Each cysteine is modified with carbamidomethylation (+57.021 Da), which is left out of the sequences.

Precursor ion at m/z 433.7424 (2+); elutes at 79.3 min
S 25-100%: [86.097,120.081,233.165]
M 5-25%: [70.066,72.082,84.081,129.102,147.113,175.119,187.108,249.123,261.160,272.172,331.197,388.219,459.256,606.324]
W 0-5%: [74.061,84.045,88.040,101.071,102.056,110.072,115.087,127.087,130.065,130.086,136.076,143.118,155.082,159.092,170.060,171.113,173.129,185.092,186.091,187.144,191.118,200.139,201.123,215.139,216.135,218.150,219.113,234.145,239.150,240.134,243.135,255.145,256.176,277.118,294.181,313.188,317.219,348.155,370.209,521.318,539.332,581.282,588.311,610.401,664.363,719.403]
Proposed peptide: FLFAGPSK
How sure: 99%
Could also be: none close
Mods: none
Mass error: +0.5 ppm
Bond coverage: 7 of 7
Fragment annotation:
70.066 → immonium P
84.081 → immonium K-NH3
86.097 → immonium L/I
120.081 → immonium F
127.087 → internal GP-CO
129.102 → y1-H2O
130.086 → y1-NH3
147.113 → y1
155.082 → internal GP
185.092 → internal PS
191.118 → internal FA-CO
216.135 → y2-H2O
219.113 → internal FA
233.165 → a2
234.145 → y2
261.160 → b2
313.188 → y3-H2O
331.197 → y3
370.209 → y4-H2O
388.219 → y4
459.256 → y5
588.311 → y6-H2O
606.324 → y6
719.403 → y7

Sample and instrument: This sample is of Glycine max origin. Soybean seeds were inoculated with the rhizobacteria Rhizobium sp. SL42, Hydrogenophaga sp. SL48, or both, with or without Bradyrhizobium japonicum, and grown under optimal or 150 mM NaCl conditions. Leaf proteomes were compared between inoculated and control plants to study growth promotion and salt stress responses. The sample: material: leaf; setting: growth chamber, vermiculite; time: 28 days after planting. Digestion: trypsin. The mass spectrometer used for acquisition was Q Exactive HF.